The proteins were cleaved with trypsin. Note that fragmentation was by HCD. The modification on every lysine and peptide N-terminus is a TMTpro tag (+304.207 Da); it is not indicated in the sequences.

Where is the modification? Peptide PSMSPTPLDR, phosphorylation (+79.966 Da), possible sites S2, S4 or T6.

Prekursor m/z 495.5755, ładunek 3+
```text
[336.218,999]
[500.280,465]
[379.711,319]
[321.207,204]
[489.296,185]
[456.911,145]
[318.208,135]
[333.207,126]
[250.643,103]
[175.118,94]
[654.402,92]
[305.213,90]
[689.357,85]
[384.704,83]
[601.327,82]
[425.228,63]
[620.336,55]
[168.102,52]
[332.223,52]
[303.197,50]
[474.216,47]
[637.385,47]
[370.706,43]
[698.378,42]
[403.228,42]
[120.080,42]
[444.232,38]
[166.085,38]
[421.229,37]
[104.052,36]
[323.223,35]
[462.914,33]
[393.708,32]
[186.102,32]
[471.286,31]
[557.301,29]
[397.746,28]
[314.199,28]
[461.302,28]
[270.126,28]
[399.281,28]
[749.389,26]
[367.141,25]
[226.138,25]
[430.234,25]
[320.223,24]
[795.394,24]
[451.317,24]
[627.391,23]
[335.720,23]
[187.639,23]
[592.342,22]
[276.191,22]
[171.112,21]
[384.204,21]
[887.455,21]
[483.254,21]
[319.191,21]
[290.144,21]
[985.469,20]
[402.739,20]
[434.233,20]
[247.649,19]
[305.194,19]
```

The site is S4, and the peptide is written PSMS[+79.9663]PTPLDR. b2 at 489.296 and b3 at 620.336 will fit S4 but will not fit S2. y5 at 601.327 and y6 at 698.378 can be explained by S4 but not by T6.

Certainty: 99%
Peak identities: 104.05 is imm. M | 175.12 is y1 | 250.64 is y4²⁺ | 290.14 is y2 | 305.21 is cleaved tag | 384.20 is y7-H3PO4²⁺ | 403.23 is y3 | 461.30 is a2 | 462.91 is precursor-H3PO4³⁺ | 471.29 is b2-H2O | 483.25 is y4-NH3 | 489.30 is b2 | 500.28 is y4 | 592.34 is a3 | 601.33 is y5 | 620.34 is b3 | 689.36 is b4-H3PO4 | 698.38 is y6 | 887.46 is b6-H3PO4 | 985.47 is y9-H3PO4